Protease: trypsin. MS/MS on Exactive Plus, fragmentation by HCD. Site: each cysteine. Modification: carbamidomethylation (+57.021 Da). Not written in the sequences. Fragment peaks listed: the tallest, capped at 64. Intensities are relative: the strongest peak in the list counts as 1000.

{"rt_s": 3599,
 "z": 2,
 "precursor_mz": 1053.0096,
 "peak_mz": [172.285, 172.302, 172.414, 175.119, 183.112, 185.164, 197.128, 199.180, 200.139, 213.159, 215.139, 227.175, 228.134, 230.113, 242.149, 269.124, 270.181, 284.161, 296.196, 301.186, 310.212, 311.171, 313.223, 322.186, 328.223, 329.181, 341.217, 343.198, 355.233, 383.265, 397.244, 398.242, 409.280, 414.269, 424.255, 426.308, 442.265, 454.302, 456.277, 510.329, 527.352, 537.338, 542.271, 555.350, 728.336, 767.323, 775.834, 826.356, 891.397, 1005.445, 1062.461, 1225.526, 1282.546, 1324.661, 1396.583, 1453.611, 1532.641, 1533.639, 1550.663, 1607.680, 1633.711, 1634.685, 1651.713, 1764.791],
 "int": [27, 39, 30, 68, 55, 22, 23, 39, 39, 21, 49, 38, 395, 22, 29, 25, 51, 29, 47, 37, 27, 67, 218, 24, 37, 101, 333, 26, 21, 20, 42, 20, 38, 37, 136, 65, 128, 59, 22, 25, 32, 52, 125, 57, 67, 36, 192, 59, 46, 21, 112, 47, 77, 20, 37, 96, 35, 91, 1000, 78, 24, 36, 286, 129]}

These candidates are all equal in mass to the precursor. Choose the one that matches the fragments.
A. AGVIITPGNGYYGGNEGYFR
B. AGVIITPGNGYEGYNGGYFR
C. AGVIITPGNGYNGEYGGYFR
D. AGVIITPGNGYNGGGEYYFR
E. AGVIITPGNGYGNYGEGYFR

AGVIITPGNGYGNYGEGYFR, candidate E.

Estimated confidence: near certain, 99%
Explained peaks: {"y(1)": 175.12, "y(2)": 322.19, "y(4)": 542.27, "y(6)": 728.34, "y(7)": 891.40, "y(8)": 1005.45, "y(9)": 1062.46, "y(10)": 1225.53, "y(11)": 1282.55, "y(12)": 1396.58, "y(13)": 1453.61, "y(14)": 1550.66, "y(14)^2": 775.83, "y(15)": 1651.71, "y(15)^2": 826.36, "y(16)": 1764.79, "b(3)": 228.13, "b(4)": 341.22, "b(5)": 454.30, "b(6)": 555.35, "y(14)-H2O": 1532.64, "y(14)-NH3": 1533.64, "y(14)-NH3^2": 767.32, "y(15)-H2O": 1633.71, "y(15)-NH3": 1634.69, "b(6)-H2O": 537.34, "a(3)": 200.14, "a(4)": 313.22, "a(5)": 426.31, "a(6)": 527.35, "VI-CO internal": 185.16, "IT-H2O internal": 197.13, "II-CO internal": 199.18, "VI internal": 213.16, "IT internal": 215.14, "II internal": 227.18, "PGN internal": 269.12, "GVI internal": 270.18, "IIT-H2O internal": 310.21, "IIT internal": 328.22, "GVII internal": 383.27}